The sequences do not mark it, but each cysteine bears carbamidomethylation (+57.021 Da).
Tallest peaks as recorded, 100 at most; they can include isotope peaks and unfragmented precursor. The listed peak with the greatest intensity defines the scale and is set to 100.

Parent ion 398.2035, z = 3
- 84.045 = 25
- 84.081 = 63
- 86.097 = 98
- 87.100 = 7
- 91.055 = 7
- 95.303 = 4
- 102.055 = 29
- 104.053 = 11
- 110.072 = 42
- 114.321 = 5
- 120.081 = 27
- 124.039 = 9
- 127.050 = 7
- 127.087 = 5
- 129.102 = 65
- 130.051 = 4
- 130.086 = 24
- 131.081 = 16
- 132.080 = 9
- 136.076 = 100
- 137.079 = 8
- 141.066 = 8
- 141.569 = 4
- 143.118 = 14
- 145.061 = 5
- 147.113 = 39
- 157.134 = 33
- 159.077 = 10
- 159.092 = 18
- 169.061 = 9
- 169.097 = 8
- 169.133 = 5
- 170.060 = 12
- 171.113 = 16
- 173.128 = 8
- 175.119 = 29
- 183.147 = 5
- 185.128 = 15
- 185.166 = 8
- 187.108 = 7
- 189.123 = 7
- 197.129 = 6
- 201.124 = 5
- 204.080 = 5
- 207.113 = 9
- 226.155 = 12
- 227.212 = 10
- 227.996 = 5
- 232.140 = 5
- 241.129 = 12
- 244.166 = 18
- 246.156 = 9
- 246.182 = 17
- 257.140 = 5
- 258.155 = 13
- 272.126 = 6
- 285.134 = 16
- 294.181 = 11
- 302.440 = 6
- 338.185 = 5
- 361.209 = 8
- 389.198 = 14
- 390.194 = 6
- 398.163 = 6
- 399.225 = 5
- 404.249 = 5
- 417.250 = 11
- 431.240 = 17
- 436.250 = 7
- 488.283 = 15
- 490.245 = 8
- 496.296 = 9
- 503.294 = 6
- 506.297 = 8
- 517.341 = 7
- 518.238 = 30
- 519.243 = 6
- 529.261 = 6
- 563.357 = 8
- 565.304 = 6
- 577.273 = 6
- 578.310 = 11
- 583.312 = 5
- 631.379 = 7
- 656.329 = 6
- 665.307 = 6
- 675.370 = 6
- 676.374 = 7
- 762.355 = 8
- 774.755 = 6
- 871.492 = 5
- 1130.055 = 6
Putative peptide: TRMEPFHFK (confident)
Formula: C55H81N15O13S
Theoretical neutral mass: 1191.5859 Da
Error: +2.3 ppm
Protein: Plasma protease C1 inhibitor (SERPING1, P05155)
Neutral mass: 1191.589 Da
Marked peaks: y(1)-18 at 129.102 | immonium K-17 at 84.081 | immonium H at 110.072 | y(1) at 147.113 | b(4) at 518.238 | immonium E at 102.055 | immonium F at 120.081 | immonium E-18 at 84.045 | y(1)-17 at 130.086 | y(3) at 431.240 | b(3) at 389.198 | b(2) at 258.155 | b(2)-17 at 241.129 | immonium M at 104.053 | y(2) at 294.181 | y(4) at 578.310 | a(4) at 490.245 | b(6) at 762.355 | b(4) isotope at 519.243 | y(5) at 675.370 | y(5)^2+ at 338.185

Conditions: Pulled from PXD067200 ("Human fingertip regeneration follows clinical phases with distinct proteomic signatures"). Species sampled: Homo sapiens. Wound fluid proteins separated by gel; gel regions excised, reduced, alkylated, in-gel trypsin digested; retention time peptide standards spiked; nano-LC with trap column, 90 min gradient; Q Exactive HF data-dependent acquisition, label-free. Experimental condition: material: wound fluid; clinical group: fingertip amputation wound; treatment: silicone finger cap. Enzyme used for proteolysis: trypsin. The instrument was Q Exactive HF.